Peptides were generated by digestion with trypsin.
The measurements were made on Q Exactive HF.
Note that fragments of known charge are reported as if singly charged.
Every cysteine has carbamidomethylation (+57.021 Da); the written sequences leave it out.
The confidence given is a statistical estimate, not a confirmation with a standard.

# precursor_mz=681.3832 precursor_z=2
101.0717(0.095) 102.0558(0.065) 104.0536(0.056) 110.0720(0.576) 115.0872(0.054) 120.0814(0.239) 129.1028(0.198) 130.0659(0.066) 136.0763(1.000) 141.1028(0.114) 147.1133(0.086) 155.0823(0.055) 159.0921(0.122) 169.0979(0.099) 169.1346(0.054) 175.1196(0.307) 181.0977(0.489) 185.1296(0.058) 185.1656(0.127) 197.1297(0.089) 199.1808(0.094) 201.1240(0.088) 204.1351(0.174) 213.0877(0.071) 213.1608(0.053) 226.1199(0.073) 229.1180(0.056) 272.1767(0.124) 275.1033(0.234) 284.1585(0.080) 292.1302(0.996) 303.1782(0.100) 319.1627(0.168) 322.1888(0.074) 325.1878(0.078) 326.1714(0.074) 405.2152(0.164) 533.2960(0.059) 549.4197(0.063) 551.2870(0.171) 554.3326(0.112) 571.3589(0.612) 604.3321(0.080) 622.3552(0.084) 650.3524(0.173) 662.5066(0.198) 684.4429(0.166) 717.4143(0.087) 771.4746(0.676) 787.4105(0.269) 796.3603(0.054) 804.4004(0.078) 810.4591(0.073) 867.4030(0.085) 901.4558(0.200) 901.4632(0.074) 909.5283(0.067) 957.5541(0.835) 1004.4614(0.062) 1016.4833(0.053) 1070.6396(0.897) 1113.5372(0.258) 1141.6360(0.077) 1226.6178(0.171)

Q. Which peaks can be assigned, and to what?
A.
y1	175.1196
y5	571.3589
y6	684.4429
y7	771.4746
y8	957.5541
y9	1070.6396
b2	292.1302
b3	405.2152
y5-NH3	554.3326
b2-NH3	275.1033
internal PV-CO	169.1346
internal PV	197.1297
internal SI	201.1240
imm Q	101.0717
imm Y	136.0763
imm W	159.0921

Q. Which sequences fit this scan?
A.
  YQLWSIPVSLR | near certain

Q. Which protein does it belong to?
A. Low molecular weight protein antigen 6 PH domain-containing protein (SRIMR7_14790, A0ABY3YZZ1), residues 114 to 124.

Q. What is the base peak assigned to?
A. m/z 136.0763 = imm Y; the immonium ion of tyrosine.

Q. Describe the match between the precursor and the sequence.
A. The deviation from the calculated m/z of 681.3824 is +1.1 ppm.